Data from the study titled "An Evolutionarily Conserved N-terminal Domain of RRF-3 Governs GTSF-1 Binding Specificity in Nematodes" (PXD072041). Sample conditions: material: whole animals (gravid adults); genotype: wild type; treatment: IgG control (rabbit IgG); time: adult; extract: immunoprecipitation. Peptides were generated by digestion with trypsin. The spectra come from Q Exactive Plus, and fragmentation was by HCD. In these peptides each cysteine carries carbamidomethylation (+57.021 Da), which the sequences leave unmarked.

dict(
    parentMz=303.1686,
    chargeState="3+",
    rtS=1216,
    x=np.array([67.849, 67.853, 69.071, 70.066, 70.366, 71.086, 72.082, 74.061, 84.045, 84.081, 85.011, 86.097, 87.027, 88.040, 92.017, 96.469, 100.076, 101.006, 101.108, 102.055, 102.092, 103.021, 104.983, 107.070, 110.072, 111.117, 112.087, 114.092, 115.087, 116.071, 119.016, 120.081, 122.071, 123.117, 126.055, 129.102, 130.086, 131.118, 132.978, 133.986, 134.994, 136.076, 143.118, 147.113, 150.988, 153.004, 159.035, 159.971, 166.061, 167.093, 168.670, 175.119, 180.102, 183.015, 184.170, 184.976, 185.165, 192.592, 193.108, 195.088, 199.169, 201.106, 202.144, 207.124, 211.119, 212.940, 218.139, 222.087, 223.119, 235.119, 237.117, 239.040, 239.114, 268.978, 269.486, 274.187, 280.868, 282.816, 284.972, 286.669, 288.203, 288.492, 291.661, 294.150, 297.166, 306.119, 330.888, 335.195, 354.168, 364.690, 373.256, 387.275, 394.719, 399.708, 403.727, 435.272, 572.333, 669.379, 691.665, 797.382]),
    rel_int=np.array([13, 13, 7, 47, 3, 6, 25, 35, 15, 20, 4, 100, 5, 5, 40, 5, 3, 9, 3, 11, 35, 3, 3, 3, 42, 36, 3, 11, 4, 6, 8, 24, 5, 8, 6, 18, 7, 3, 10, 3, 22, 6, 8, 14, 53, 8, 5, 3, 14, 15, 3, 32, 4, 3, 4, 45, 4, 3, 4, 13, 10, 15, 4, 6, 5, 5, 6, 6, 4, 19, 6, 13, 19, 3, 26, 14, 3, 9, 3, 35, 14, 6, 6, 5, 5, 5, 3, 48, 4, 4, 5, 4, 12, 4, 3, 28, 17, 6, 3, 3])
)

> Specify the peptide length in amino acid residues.
The peptide has 7 residues.

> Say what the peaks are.
70.066	P immonium
74.061	a1+
86.097	L/I immonium
110.072	H immonium
112.087	R-NH3 immonium
120.081	F immonium
175.119	y1+
211.119	a2+
218.139	y3++
237.117	b4++
239.114	b2+
269.486	y6+++
286.669	y4++
288.203	y2+
297.166	precursor-H2O+++
335.195	y5++
403.727	y6++
435.272	y3+
572.333	y4+
669.379	y5+

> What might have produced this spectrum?
* THPHFIR (99%)